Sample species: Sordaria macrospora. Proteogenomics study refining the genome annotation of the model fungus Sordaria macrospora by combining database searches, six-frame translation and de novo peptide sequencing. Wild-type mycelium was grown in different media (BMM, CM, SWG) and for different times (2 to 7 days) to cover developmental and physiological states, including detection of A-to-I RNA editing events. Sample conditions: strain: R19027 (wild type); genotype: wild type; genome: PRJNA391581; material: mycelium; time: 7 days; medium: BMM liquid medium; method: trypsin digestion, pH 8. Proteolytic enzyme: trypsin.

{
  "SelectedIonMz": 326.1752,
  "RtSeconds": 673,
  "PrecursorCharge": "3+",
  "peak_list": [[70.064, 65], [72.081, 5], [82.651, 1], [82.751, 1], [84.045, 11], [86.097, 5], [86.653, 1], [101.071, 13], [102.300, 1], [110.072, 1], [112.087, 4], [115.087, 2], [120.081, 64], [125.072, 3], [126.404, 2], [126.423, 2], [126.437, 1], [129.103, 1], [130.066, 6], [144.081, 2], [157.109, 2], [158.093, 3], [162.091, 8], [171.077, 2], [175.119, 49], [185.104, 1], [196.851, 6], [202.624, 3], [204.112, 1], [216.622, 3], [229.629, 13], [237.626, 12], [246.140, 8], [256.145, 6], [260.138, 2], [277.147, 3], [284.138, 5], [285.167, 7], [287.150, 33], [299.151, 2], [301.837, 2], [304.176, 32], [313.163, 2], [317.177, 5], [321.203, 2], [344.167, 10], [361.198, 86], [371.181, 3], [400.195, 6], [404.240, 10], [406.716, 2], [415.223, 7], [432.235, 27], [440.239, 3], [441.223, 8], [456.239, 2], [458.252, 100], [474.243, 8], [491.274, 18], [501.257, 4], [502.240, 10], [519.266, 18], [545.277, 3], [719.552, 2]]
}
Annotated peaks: y1 +R 175.119, y2 +W 361.198, y3 +P 458.252, y3++ 229.629, y4 +S 545.277, y6++ +RQ 415.223, b2 +FR 304.176, b3 +Q 432.235, b3++ 216.622, b4 +S 519.266, b4++ 260.138, y1-H2O 157.109, y1-NH3 158.093, y2-NH3 344.167, y3-H2O 440.239, y3-NH3 441.223, y6-NH3++ 406.716, b2-NH3 287.150, b2-NH3++ 144.081, b4-H2O 501.257, b4-NH3 502.240, a3 404.240, a4 491.274, internal-PW-CO 256.145, internal-PW 284.138, internal-RQ 285.167, P immonium 70.064, Q-NH3 immonium 84.045, Q immonium 101.071, R-NH3 immonium 112.087, F immonium 120.081
Proposed peptide: FRQSPWR - 0.99
Elemental formula: C45H65N15O10
Error: -0.1 ppm
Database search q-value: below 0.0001
Protein's organism: Sordaria macrospora
Precursor neutral mass: 975.504 Da
Order not shown by the fragments: none